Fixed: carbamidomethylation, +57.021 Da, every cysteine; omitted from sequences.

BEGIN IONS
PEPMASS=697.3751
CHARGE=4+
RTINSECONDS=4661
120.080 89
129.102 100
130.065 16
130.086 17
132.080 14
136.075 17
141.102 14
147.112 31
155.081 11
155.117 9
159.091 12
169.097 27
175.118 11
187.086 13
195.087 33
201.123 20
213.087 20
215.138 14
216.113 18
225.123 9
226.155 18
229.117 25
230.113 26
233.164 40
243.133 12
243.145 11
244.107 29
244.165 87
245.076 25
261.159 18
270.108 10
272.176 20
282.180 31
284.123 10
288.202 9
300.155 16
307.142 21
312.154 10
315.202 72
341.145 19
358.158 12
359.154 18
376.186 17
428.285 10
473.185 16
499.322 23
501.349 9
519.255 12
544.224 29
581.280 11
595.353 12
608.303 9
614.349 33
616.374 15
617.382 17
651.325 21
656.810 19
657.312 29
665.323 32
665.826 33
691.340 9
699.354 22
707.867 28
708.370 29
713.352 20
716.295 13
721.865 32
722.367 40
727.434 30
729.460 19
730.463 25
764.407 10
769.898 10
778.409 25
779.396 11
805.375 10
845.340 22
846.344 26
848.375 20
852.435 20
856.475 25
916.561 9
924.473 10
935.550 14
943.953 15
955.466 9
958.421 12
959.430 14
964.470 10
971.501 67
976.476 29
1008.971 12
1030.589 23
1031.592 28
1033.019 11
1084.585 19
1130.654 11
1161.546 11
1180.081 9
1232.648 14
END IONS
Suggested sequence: (+43.01)-KAFEEAEKNAPAIIFIDELDAIAPK
Chance of being right: 0.99
Chemical formula: C127H200N30O40
Calculated monoisotopic mass: 2785.4538 Da
Error: +6.3 ppm
Backbone bonds with an ion: 18 of 24
From protein: Transitional endoplasmic reticulum ATPase (VCP, P55072)
Location: 288-312
Organism: Homo sapiens
Neutral mass: 2785.471 Da
Order taken from the database: K1-A2, F3-E4, E5-E7, N9-A10, P11-A12
Matched peaks: y1 +K at 147.112, y2 +P at 244.165, y3 +A at 315.202, y4 +I at 428.285, y5 +A at 499.322, y6 +D at 614.349, y7 +L at 727.434, y8 +E at 856.475, y9 +D at 971.501, y10 +I at 1084.585, b2 +(+43.01)-KA at 243.145, b4 +FE at 519.255, b7 +EAE at 848.375, b8 +K at 976.476, b10 +NA at 1161.546, b10 2+ at 581.280, b12 2+ +PA at 665.323, b13 2+ +I at 721.865, b14 2+ +I at 778.409, b21 2+ at 1180.081, y1-H2O at 129.102, y1-NH3 at 130.086, y2-H2O at 226.155, b12-NH3 2+ at 656.810, b13-NH3 2+ at 713.352, b14-NH3 2+ at 769.898, int(PAI) at 282.180, int(LDA) at 300.155, int(IDE) at 358.158, int(FID) at 376.186, int(DELD) at 473.185, imm. F at 120.080, b12-NH3 2+ isotope at 657.312, b12 2+ isotope at 665.826, b13 2+ isotope at 722.367

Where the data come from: Source organism: Homo sapiens. Experimental condition: clinical group: histologically normal; time: fetal; material: testis; extract: basic reversed-phase peptide fractionation; method: basic reversed-phase fractionation, LTQ Orbitrap Elite; fraction: 29. Proteins were cut into peptides with trypsin. Frag. method: HCD.